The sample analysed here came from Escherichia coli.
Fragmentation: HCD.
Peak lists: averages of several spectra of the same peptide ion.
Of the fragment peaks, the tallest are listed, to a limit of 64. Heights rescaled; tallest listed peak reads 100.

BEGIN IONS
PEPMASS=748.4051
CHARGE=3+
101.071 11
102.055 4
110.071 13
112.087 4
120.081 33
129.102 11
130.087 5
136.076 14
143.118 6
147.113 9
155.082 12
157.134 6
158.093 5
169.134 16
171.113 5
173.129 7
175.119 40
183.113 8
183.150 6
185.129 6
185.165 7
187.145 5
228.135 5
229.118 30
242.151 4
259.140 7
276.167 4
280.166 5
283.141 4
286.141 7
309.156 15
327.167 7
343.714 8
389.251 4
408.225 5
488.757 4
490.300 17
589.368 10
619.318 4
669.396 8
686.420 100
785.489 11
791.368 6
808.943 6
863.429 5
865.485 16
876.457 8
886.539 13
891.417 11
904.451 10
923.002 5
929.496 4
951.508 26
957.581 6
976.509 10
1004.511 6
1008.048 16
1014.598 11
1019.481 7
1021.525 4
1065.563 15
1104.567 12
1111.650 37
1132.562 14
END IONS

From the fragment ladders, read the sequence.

Taking the precursor at m/z 748.4051 with its charge of 3+, we get a neutral mass of 2242.193 Da.

y series from the C-terminal end, starting value H2O + H+ (19.018):
y1 175.119: +156.101 = R
y2 276.167: +101.048 = T
y3 389.251: +113.084 = L/I
y4 490.300: +101.049 = T
y5 589.368: +99.068 = V
y6 686.420: +97.052 = P
y7 785.489: +99.069 = V
y8 886.539: +101.050 = T
y9 957.581: +71.042 = A
y10 1014.598: +57.017 = G
y11 1111.650: +97.052 = P
From the final y ion to the whole peptide (MH+): 1131.55 = a gap, left open

b ladder as read from the N-terminus, with a proton (1.007) as the base:
b2 229.118: +228.111 = possibly D + L/I, or E + V, or M + P
b 891.417: +662.299 = a gap, left open
b 1004.511: +113.094 = L/I
b 1132.562: +128.051 = Q

What the steps support is [gap 228.111][gap 662.299]LQPGATVPVTLTR; they leave the rest open. L = Leu or Ile.

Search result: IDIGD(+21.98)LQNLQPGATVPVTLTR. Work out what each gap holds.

228.111: ID, 228.111 by calculation
662.299: IGD(+21.98)LQN, 662.300 by calculation
The peptide's calculated mass is 2242.193 Da.

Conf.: 99%
Identified fragments:
ion	m/z
imm(Q)	101.071
imm(R-NH3)	112.087
int IG-CO	143.118
int PG	155.082
y1-NH3	158.093
int IG	171.113
y1	175.119
int NL	228.135
b2	229.118
int LQ	242.151
y2-NH3	259.140
y2	276.167
int QPG	283.141
int DIG	286.141
int PGAT	327.167
y6 2+	343.714
y3	389.251
y4	490.300
y5	589.368
y6-NH3	669.396
y6	686.420
y7	785.489
a8	863.429
y8	886.539
b8	891.417
y17 2+	923.002
y18 2+	951.508
y9	957.581
a9	976.509
b9	1004.511
y19 2+	1008.048
y10	1014.598
y20 2+	1065.563
a10	1104.567
y11	1111.650
b10	1132.562